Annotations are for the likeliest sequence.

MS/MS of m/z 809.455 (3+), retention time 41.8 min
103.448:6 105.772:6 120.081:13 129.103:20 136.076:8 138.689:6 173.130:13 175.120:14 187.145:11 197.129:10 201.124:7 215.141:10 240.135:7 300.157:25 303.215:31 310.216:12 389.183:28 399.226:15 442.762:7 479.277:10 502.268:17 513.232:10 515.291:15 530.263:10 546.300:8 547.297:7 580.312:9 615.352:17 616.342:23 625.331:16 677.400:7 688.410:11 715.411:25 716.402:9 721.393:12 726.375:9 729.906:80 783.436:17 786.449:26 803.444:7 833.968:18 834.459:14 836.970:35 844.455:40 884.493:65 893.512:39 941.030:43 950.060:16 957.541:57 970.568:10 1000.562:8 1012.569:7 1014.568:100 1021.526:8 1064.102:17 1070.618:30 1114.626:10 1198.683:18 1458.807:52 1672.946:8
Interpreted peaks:
y1 +R 175.120
y6 688.410
y8++ +PV 442.762
y12++ 677.400
y14++ +PD 783.436
y15++ +T 833.968
y16++ +T 884.493
y17++ +I 941.030
y18++ +F 1014.568
y19++ +V 1064.102
b3 +ADL 300.157
b4 +V 399.226
b5 +F 546.300
precursor-H2O+++ 803.444
F immonium 120.081
Hits:
* ADLVFITTPDREIAPVSELIAR, fairly high
PTMs: none | Monoisotopic mass: 2425.3217 Da | Share of listed intensity explained: 31% | Bond coverage: 10 of 21 | Source protein: Predicted oxidoreductase, contains short-chain dehydrogenase (SDR) and DUF2520 domains (SAMN02745219_01070, A0A1M6DZC1) | Observed mass: 2425.343 Da | Order not shown by the fragments: A1-L3, P9-D10, R11-A14, P15-V16, S17-A21

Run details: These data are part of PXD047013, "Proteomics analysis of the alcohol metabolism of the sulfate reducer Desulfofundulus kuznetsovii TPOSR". The analysed material came from Desulfofundulus sp. TPOSR. Digestion protease: trypsin. Acquisition: HCD on Orbitrap Exploris 480.